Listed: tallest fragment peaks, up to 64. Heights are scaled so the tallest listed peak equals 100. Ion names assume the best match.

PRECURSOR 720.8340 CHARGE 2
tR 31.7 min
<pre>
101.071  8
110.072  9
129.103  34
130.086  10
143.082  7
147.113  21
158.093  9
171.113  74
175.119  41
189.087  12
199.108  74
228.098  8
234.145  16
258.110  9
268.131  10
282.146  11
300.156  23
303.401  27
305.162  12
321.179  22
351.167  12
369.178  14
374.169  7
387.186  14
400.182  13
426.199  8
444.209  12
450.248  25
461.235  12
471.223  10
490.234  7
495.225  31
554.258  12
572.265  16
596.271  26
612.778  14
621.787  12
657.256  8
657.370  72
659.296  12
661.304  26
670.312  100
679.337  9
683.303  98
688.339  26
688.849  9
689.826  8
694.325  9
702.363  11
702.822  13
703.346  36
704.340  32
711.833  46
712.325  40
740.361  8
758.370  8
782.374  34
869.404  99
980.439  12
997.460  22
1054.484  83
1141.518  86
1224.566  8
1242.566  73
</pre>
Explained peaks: 147.113 [y1+], 234.145 [y2+], 321.179 [y3+], 495.225 [y4+], 596.271 [y5+], 683.303 [y6+], 782.374 [y7+], 869.404 [y8+], 997.460 [y9+], 1054.484 [y10+], 1141.518 [y11+], 1242.566 [y12+], 621.787 [y12++], 670.312 [y13++], 199.108 [b2+], 300.156 [b3+], 387.186 [b4+], 444.209 [b5+], 572.265 [b6+], 659.296 [b7+], 758.370 [b8+], 129.103 [y1-H2O+], 130.086 [y1-NH3+], 980.439 [y9-NH3+], 490.234 [y9-H2O++], 1224.566 [y12-H2O+], 612.778 [y12-H2O++], 661.304 [y13-H2O++], 282.146 [b3-H2O+], 369.178 [b4-H2O+], 426.199 [b5-H2O+], 554.258 [b6-H2O+], 740.361 [b8-H2O+], 171.113 [a2+], 711.833 [parent-H2O++], 712.325 [parent-NH3++], 189.087 [int. TS], 374.169 [int. TSGQ], 471.223 [int. PTSGQ], 101.071 [immonium Q]
Leading candidate: TPTSGQSVSTC[Propionamide]SSK
How sure: high
Other candidates: none found
Modified residues: propionamide on C11; Share of listed intensity explained: 74%; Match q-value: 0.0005; Source protein: UPF0711 protein C18orf21 (C18orf21, Q32NC0); Protein's organism: Homo sapiens; Precursor neutral mass: 1439.653 Da; Order not shown by the fragments: none

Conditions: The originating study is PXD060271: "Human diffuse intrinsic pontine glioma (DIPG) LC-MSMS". In terms of species, the sample is from Homo sapiens. The digest was prepared with trypsin. Recorded with HCD fragmentation (instrument: Q Exactive HF).